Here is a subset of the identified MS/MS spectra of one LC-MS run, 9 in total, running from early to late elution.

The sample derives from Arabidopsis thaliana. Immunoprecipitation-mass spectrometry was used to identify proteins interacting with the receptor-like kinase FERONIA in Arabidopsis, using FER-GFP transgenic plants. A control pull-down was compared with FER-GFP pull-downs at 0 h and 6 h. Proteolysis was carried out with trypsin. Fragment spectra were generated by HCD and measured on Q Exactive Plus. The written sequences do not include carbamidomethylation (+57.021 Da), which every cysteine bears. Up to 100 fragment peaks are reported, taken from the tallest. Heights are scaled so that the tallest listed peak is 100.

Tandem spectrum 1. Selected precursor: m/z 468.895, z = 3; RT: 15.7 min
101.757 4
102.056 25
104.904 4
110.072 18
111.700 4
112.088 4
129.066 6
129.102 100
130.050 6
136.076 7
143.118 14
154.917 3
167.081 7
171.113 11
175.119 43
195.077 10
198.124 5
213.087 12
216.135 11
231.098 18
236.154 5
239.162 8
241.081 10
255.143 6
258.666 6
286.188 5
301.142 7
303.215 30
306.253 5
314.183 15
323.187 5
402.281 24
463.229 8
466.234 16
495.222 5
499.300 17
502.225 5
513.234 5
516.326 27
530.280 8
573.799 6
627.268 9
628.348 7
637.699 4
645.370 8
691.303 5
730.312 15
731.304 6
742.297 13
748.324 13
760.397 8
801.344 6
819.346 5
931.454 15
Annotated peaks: 175.119 y1, 303.215 y2, 402.281 y3, 516.326 y4, 258.666 y4^2, 645.370 y5, 323.187 y5^2, 760.397 y6, 931.454 y8, 466.234 y8^2, 530.280 y9^2, 573.799 y10^2, 286.188 y2-NH3, 499.300 y4-NH3, 628.348 y5-NH3, 314.183 y5-H2O^2, 241.081 b2-H2O, 513.234 b5-H2O, 627.268 b6-H2O, 742.297 b7-H2O, 102.056 a1, 231.098 a2, 198.124 SK-H2O internal, 216.135 SK internal, 112.088 imm(R-NH3)
Match: EESKGNDENVKR 99%
Elemental formula: C55H93N19O24

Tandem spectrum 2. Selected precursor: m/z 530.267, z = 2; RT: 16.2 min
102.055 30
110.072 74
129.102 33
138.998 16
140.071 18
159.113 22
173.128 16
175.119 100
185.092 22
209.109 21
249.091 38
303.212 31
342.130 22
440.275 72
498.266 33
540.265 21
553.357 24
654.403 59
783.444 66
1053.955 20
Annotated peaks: 175.119 y1, 303.212 y2, 440.275 y3, 553.357 y4, 654.403 y5, 783.444 y6, 342.130 b3-CH4SO, 249.091 a2, 498.266 precursor-CH4SO^2, 102.055 imm(E), 110.072 imm(H)
Match: M[+15.9949]EETLHKR 99%
Elemental formula: C43H74N14O15S

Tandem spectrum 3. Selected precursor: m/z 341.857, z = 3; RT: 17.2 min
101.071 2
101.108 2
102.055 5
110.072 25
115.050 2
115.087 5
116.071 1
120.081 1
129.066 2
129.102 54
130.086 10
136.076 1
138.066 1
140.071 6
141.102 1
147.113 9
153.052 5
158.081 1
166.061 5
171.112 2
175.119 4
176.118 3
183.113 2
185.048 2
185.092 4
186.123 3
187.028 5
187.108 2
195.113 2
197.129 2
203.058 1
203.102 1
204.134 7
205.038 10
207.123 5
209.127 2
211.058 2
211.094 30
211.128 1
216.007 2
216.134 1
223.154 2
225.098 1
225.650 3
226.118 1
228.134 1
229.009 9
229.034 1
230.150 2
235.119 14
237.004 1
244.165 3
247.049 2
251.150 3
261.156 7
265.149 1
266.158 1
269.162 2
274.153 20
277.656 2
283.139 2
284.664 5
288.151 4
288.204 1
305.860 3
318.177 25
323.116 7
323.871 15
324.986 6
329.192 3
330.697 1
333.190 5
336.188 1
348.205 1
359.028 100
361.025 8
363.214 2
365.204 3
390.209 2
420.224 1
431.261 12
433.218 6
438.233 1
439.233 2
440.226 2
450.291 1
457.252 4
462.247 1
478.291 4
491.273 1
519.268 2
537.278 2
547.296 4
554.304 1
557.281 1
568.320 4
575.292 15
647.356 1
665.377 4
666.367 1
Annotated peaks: 147.113 y1, 204.134 y2, 261.156 y3, 318.177 y4, 431.261 y5, 216.134 y5^2, 568.320 y6, 284.664 y6^2, 665.377 y7, 333.190 y7^2, 439.233 b9^2, 129.102 y1-H2O, 130.086 y1-NH3, 186.123 y2-H2O, 187.108 y2-NH3, 438.233 b4-H2O, 575.292 b5-H2O, 288.151 b5-H2O^2, 102.055 a1, 203.102 a2, 228.134 LGG internal, 348.205 PHL internal, 363.214 KPH internal, 462.247 PHLGG internal, 519.268 PHLGGG internal, 101.108 imm(K), 110.072 imm(H)
Match: ETKPHLGGGK 99%
Elemental formula: C44H74N14O14

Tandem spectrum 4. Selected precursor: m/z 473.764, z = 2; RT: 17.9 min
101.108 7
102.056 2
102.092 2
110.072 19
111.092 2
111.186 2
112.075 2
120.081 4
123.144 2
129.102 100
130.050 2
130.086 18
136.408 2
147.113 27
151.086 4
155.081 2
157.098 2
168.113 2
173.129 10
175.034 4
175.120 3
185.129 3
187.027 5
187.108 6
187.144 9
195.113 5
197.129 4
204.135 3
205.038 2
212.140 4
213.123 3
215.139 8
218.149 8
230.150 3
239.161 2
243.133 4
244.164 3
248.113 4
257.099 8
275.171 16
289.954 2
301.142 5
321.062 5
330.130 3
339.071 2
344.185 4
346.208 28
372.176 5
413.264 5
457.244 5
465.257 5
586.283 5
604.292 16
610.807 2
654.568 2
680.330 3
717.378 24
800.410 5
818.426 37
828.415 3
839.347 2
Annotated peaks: 147.113 y1, 218.149 y2, 275.171 y3, 346.208 y4, 604.292 y6, 717.378 y7, 818.426 y8, 230.150 b2, 800.410 b8, 129.102 y1-H2O, 130.086 y1-NH3, 457.244 y5-H2O, 586.283 y6-H2O, 212.140 b2-H2O, 213.123 b2-NH3, 101.108 a1, 187.144 TL-CO internal, 197.129 TL-H2O internal, 215.139 TL internal, 243.133 LE internal, 330.130 EEA internal, 372.176 LEE internal, 102.056 imm(E)
Match: KTLEEAGAK 99%
Elemental formula: C40H71N11O15

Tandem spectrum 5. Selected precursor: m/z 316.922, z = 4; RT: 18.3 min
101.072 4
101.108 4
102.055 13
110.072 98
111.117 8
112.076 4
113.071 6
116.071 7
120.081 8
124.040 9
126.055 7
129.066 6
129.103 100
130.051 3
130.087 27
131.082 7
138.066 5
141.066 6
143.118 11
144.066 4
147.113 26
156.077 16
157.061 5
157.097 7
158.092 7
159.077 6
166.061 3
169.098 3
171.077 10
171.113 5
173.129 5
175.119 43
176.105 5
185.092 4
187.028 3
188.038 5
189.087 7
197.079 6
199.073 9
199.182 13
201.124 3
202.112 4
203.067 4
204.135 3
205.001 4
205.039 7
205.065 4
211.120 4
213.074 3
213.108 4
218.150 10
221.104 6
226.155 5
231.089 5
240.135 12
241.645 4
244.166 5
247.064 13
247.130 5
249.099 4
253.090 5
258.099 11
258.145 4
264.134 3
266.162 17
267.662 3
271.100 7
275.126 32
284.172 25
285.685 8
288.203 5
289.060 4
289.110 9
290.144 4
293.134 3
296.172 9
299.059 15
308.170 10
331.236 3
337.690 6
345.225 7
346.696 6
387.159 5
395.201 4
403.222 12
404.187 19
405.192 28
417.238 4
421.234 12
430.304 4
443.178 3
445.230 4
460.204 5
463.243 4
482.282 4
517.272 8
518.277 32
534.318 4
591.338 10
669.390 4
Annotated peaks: 147.113 y1, 284.172 y2, 421.234 y3, 211.120 y3^2, 534.318 y4, 267.662 y4^2, 591.338 y5, 296.172 y5^2, 346.696 y6^2, 129.103 y1-H2O, 130.087 y1-NH3, 266.162 y2-H2O, 403.222 y3-H2O, 337.690 y6-H2O^2, 395.201 y7-H2O^2, 308.170 GLH internal, 445.230 GLHH internal, 460.204 KESD internal, 101.108 imm(K), 102.055 imm(E), 110.072 imm(H)
Match: LKESDTGLHHK 99%
Elemental formula: C54H89N17O18

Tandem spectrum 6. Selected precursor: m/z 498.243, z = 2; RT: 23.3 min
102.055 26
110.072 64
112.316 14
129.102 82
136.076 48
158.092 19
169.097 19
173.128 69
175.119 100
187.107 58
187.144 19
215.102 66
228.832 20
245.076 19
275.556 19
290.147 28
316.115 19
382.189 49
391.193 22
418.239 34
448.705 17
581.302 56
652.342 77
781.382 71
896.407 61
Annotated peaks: 175.119 y1, 290.147 y2, 418.239 y3, 581.302 y4, 652.342 y5, 781.382 y6, 391.193 y6^2, 896.407 y7, 448.705 y7^2, 215.102 b2, 158.092 y1-NH3, 382.189 y6-H2O^2, 187.107 a2, 245.076 DE internal, 316.115 DEA internal, 102.055 imm(E), 136.076 imm(Y)
Match: VDEAYKDR 99%
Elemental formula: C42H66N12O16

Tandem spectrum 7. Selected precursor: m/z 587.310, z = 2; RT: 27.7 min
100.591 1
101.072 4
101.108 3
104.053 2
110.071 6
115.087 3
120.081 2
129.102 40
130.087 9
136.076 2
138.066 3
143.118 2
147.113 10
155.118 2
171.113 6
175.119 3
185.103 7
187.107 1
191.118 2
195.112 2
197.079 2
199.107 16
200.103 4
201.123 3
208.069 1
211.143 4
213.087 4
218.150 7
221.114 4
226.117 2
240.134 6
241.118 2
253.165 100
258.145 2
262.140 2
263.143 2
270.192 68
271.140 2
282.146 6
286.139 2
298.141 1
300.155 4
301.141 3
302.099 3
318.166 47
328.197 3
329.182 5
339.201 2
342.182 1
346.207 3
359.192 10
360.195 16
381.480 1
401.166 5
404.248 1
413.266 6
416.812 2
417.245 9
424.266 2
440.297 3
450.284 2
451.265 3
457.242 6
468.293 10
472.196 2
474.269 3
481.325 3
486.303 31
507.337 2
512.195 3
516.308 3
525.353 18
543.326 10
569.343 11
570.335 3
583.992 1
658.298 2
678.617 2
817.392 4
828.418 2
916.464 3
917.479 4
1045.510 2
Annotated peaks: 147.113 y1, 218.150 y2, 346.207 y3, 417.245 y4, 516.308 y5, 817.392 y8, 916.464 y9, 1045.510 y10, 258.145 b2, 658.298 b6, 828.418 b8, 129.102 y1-H2O, 130.087 y1-NH3, 201.123 y2-NH3, 328.197 y3-H2O, 329.182 y3-NH3, 570.335 y6-NH3, 240.134 b2-H2O, 241.118 b2-NH3, 339.201 b3-H2O, 101.108 a1, 101.072 imm(Q)
Match: KEVDDAVAQAK 90%
Elemental formula: C49H84N14O19

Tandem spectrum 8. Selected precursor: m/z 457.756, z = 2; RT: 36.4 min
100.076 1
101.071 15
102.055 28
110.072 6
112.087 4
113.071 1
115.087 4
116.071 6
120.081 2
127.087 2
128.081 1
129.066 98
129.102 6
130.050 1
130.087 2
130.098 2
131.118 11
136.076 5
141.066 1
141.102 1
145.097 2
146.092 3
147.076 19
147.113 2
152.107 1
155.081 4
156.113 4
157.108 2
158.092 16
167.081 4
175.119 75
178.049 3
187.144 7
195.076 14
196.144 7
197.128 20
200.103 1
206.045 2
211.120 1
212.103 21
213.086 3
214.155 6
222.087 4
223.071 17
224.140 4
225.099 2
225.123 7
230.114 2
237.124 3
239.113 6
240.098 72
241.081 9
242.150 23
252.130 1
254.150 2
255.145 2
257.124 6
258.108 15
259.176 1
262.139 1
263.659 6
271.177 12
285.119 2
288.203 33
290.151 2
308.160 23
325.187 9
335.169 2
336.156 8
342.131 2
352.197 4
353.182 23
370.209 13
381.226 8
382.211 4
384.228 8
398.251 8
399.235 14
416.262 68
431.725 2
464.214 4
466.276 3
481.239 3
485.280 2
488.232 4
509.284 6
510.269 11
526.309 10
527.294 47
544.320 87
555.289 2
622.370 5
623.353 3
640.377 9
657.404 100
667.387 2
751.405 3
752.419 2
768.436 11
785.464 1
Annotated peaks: 175.119 y1, 288.203 y2, 416.262 y3, 242.150 b2, 370.209 b3, 157.108 y1-H2O, 158.092 y1-NH3, 271.177 y2-NH3, 398.251 y3-H2O, 399.235 y3-NH3, 527.294 y4-H2O, 768.436 y6-H2O, 224.140 b2-H2O, 225.123 b2-NH3, 352.197 b3-H2O, 353.182 b3-NH3, 481.239 b4-H2O, 101.071 a1, 214.155 a2, 102.055 imm(E), 112.087 imm(R-NH3)
Match: QLQEQLR 90%
Elemental formula: C38H67N13O13

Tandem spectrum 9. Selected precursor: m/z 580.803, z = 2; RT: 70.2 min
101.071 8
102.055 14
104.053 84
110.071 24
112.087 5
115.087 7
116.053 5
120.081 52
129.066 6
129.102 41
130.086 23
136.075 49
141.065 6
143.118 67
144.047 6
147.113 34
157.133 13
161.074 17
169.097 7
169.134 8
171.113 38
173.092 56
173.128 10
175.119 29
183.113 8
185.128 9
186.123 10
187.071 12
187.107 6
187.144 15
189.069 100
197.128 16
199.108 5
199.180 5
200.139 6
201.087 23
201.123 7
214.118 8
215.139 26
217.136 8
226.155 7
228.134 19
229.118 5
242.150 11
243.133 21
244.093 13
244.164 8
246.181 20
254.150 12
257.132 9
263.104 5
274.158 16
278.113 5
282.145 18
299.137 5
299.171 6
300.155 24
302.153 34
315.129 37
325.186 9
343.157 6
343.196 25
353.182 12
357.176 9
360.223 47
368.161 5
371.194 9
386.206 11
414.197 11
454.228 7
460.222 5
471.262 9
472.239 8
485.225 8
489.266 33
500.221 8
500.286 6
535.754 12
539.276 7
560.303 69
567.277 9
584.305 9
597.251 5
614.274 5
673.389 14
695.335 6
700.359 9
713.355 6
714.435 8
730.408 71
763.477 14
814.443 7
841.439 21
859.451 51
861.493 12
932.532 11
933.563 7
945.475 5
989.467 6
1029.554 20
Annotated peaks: 147.113 y1, 246.181 y2, 360.223 y3, 489.266 y4, 560.303 y5, 673.389 y6, 730.408 y7, 859.451 y8, 1029.554 y10, 189.069 b2, 302.153 b3, 129.102 y1-H2O, 130.086 y1-NH3, 343.196 y3-NH3, 472.239 y4-NH3, 841.439 y8-H2O, 161.074 a2, 274.158 a3, 242.150 GIA internal, 282.145 GIE-H2O internal, 300.155 GIE internal, 315.129 AEN internal, 357.176 GIEG internal, 371.194 EGIA internal, 414.197 AENV internal, 102.055 imm(E), 104.053 imm(M)
Match: MGIEGIAENVK 99%
Elemental formula: C49H85N13O17S